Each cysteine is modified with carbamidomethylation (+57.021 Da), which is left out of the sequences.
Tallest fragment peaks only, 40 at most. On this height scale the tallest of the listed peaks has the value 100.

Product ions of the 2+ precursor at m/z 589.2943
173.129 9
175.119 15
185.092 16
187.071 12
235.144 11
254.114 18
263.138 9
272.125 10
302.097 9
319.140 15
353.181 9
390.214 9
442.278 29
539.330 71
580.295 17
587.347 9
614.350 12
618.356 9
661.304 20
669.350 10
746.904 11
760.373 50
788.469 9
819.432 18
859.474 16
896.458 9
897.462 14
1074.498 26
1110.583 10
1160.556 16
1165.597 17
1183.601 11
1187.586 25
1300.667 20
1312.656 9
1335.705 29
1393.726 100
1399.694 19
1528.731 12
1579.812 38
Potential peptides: {"FGNVVH[Oxidation]FGER": 0.35}
Neutral mass: 1176.574 Da
Fragment annotation: y1+ +R (175.119), y5+ (661.304), y6+ +V (760.373), b3+ +FGN (319.140), p-H2O++ (580.295)

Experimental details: Origin (species): Arabidopsis thaliana. Conditions of this sample: strain: Col-0; material: root; treatment: biotin 150 µM, 1 h; extract: streptavidin pull-down of biotinylated proteins. Protease used: trypsin. Spectra from Q Exactive HF. Fragments with a clear isotope pattern were recalculated as singly charged ions.